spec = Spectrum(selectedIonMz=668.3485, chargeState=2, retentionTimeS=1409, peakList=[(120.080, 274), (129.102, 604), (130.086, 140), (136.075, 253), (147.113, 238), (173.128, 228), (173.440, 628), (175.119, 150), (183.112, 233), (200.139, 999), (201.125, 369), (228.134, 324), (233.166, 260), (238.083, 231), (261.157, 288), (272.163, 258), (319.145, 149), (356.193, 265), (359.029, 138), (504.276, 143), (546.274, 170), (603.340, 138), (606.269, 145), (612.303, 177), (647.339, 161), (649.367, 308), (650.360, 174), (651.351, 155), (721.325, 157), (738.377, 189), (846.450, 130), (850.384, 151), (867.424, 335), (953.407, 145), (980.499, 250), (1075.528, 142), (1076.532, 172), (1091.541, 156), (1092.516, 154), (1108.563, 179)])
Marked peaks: y1 = 147.113, y2 = 261.157, y4 = 504.276, y5 = 651.351, y6 = 738.377, y7 = 867.424, y8 = 980.499, y9 = 1108.563, b2 = 228.134, b3 = 356.193, y1-H2O = 129.102, y1-NH3 = 130.086, y7-NH3 = 850.384, y9-NH3 = 1091.541, y9-NH3++ = 546.274, a2 = 200.139, imm F = 120.080
Proposed sequence: NIQIESFKDNK, firm, 99%
Precursor mass error: -0.4 ppm; Matched intensity: 50%; Cleavages seen: 8 of 10; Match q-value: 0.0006; Source protein: Methyltransferase domain-containing protein (HMPREF0397_1389, D5RDV4); Location: 47-57; Observed mass: 1334.682 Da

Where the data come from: Sample species: Fusobacterium nucleatum subsp. nucleatum ATCC 23726. Experimental condition: strain: ATCC 23726. The digest was prepared with trypsin. Acquisition details: instrument Orbitrap Fusion, fragmentation HCD.